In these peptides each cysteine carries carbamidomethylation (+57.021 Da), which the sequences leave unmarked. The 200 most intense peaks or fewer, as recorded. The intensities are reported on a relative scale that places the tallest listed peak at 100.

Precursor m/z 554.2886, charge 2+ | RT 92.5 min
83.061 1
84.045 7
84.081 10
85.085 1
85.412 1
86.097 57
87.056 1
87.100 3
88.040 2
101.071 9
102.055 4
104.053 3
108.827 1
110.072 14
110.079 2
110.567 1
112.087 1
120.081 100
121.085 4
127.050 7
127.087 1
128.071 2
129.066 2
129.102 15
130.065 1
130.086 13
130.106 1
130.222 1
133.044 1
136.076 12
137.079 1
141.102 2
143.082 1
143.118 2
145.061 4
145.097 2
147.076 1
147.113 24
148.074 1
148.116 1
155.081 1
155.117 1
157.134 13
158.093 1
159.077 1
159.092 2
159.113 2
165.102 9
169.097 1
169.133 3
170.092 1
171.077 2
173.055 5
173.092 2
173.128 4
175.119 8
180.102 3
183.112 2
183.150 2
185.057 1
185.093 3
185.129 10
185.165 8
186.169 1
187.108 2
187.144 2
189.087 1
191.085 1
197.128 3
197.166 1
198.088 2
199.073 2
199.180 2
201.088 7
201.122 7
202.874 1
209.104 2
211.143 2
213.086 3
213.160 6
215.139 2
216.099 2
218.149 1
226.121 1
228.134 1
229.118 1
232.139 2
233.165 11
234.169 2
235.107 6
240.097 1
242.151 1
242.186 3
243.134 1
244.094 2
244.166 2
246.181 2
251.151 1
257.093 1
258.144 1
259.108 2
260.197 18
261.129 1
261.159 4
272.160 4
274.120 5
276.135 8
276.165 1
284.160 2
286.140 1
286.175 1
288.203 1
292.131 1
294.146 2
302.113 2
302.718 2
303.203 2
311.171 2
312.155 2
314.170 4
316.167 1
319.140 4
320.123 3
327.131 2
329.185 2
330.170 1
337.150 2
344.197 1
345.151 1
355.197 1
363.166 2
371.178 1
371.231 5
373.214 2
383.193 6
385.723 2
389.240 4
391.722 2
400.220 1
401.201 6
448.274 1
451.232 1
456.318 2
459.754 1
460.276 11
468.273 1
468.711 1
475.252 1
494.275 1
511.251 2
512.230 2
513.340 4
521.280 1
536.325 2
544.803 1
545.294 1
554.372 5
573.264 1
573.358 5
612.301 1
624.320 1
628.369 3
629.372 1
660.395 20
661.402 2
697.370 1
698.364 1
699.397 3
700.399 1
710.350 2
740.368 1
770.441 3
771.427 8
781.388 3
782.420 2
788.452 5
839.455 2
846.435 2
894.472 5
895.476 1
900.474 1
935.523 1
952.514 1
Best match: GDFQSIAELK
Estimated confidence: 99%
Modifications: none
Elemental formula: C49H78N12O17
Calculated mass: 1106.5608 Da
Mass error: +1.7 ppm
Explained intensity: 60%
Bond coverage: 8 of 9
Source protein: EF-hand domain-containing protein (pbo-1, Q9N2Y1)
Neutral mass: 1106.563 Da
Peak assignments: imm E-H2O 84.05, imm K-NH3 84.08, imm K-NH3 iso1 85.09, imm L/I 86.10, imm L/I iso1 87.10, imm D 88.04, imm Q 101.07, imm E 102.06, imm F 120.08, imm F iso1 121.09, y1-H2O 129.10, y1-NH3 130.09, y1-H2O iso1 130.11, a2 145.06, y1 147.11, y1 iso1 148.12, IA-CO internal 157.13, b2 173.06, AE-CO internal 173.09, SI-CO internal 173.13, SI-H2O internal 183.11, IA internal 185.13, QS-H2O internal 198.09, AE internal 201.09, SI internal 201.12, EL-CO internal 215.14, QS internal 216.10, y2-H2O 242.19, EL internal 243.13, y2 260.20, SIA internal 272.16, FQ internal 276.14, a3 292.13, b3-H2O 302.11, QSI-H2O internal 311.17, IAE internal 314.17, b3 320.12, QSI internal 329.19, FQS internal 363.17, y3-H2O 371.23, y7-H2O++ 385.72, y3 389.24, QSIA internal 400.22, SIAE internal 401.20, y8-NH3++ 459.75, y4 460.28, y5 573.36, y6 660.40, y6 iso1 661.40, y7-H2O 770.44, y7-NH3 771.43, y7 788.45, y8 935.52

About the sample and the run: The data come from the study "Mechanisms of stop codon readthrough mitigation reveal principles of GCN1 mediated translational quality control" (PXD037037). Species in the dataset: Caenorhabditis elegans and Homo sapiens. Digestion protease: trypsin. The instrument in this experiment was Q Exactive HF; ions were fragmented by HCD.